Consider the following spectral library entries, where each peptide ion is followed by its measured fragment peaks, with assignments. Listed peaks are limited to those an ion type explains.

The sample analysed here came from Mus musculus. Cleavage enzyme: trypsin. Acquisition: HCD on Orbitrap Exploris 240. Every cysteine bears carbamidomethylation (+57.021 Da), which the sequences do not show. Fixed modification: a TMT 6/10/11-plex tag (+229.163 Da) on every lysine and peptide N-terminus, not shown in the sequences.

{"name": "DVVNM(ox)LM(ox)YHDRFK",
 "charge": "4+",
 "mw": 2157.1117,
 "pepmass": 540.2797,
 "x": [110.070, 120.079, 136.074, 230.166, 340.221, 345.192, 376.270, 397.734, 416.264, 444.259, 457.749, 466.262, 515.331, 523.336, 543.326, 547.792, 589.310, 621.308, 629.373, 645.851, 657.367, 662.408, 677.851, 740.404, 777.433, 804.396],
 "I": [0.382, 0.130, 0.132, 0.374, 0.211, 0.502, 0.195, 0.170, 0.248, 1.000, 0.076, 0.293, 0.080, 0.147, 0.633, 0.549, 0.688, 0.181, 0.060, 0.393, 0.695, 0.067, 0.040, 0.094, 0.134, 0.115],
 "label": ["immonium H", "immonium F", "immonium Y", "tag ion", "y3++", "b1", "y1", "y4++", "a2", "b2", "y5-NH3++", "y5++", "a3", "y2", "b3", "y6++", "y7-CH4SO++", "y7++", "a4", "y8-CH4SO++", "b4", "y3-NH3", "y8++", "b5-CH4SO", "y4-NH3", "b5"]}
How sure: 0.99

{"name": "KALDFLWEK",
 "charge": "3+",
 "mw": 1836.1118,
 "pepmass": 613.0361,
 "x": [120.079, 159.089, 230.166, 294.213, 329.730, 376.269, 386.272, 443.785, 487.301, 505.310, 517.318, 573.859, 587.420, 607.031, 658.455, 666.899, 691.386, 771.536, 804.468, 886.561, 951.533, 1005.634, 1033.629, 1066.558, 1118.721, 1146.708, 1250.675],
 "I": [0.064, 0.136, 0.282, 0.051, 0.064, 0.307, 0.034, 1.000, 0.029, 0.289, 0.274, 0.182, 0.042, 0.037, 0.032, 0.031, 0.353, 0.024, 0.126, 0.192, 0.125, 0.030, 0.109, 0.066, 0.039, 0.064, 0.031],
 "label": ["immonium F", "immonium W", "tag ion", "b1++", "b2++", "y1", "b3++", "b4++", "y2-H2O", "y2", "b5++", "b6++", "b1", "precursor-H2O+++", "b2", "b7++", "y3", "b3", "y4", "b4", "y5", "a5", "b5", "y6", "a6", "b6", "y8"]}
How sure: 0.99

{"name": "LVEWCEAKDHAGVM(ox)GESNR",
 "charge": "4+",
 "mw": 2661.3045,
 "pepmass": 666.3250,
 "x": [110.070, 133.041, 159.089, 175.116, 230.166, 343.248, 376.187, 442.316, 473.286, 543.362, 544.321, 562.249, 571.357, 576.294, 599.975, 618.981, 645.286, 673.360, 709.281, 737.897, 744.350, 757.432, 786.408, 795.410, 801.371, 863.942, 865.369, 872.408, 917.463, 936.403, 1009.463, 1046.503],
 "I": [1.000, 0.192, 0.508, 0.167, 0.522, 0.220, 0.190, 0.305, 0.072, 0.084, 0.155, 0.323, 0.861, 0.292, 0.141, 0.213, 0.530, 0.128, 0.137, 0.201, 0.118, 0.247, 0.076, 0.981, 0.753, 0.088, 0.103, 0.365, 0.114, 0.075, 0.105, 0.075],
 "label": ["immonium H", "immonium C(cam)", "immonium W", "y1", "tag ion", "b1", "y3", "b2", "internal-KD", "a3", "internal-AKD", "y5", "b3", "b10+++", "b11+++", "b12+++", "y6-CH4SO", "internal-EAKD", "y6", "b8++", "y7-CH4SO", "b4", "b9-H2O++", "b9++", "y8-CH4SO", "b10++", "y8", "y9-CH4SO", "b5", "y9", "y10-CH4SO", "b6"]}
How sure: 0.99

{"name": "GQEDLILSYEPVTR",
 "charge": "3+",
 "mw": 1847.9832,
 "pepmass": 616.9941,
 "x": [136.074, 158.090, 169.131, 173.126, 175.116, 197.125, 201.120, 223.104, 230.166, 236.644, 251.099, 259.136, 265.114, 276.162, 280.161, 287.187, 293.109, 298.172, 375.229, 380.139, 387.249, 415.244, 455.254, 472.280, 516.290, 527.258, 544.284, 583.310, 587.326, 601.321, 659.309, 744.397, 764.380, 772.391, 833.401, 851.411, 857.479, 885.473, 946.482, 964.493, 998.555, 1067.575, 1077.575],
 "I": [0.151, 0.020, 0.044, 0.017, 0.081, 0.033, 0.026, 0.067, 0.026, 0.013, 0.027, 0.052, 0.015, 0.023, 0.012, 0.017, 0.018, 0.025, 0.013, 0.012, 0.010, 0.053, 0.082, 0.312, 0.016, 0.014, 0.064, 0.023, 0.031, 0.082, 1.000, 0.085, 0.135, 0.547, 0.020, 0.319, 0.043, 0.177, 0.026, 0.205, 0.013, 0.027, 0.022],
 "label": ["immonium Y", "y1-NH3", "internal-PV-CO", "internal-LS-CO", "y1", "internal-PV", "internal-LS", "internal-SY-CO", "tag ion", "y4++", "internal-SY", "y2-NH3", "internal-YE-CO", "y2", "internal-PVT-H2O", "b1", "internal-YE", "internal-PVT", "y3", "internal-SYE", "a2", "b2", "y4-NH3", "y4", "a3", "b3-NH3", "b3", "y5-H2O", "y10-NH3++", "y5", "b4", "a5", "y6", "b5", "y7-H2O", "y7", "a6", "b6", "y8-H2O", "y8", "b7", "b8-H2O", "y9"]}
How sure: 0.99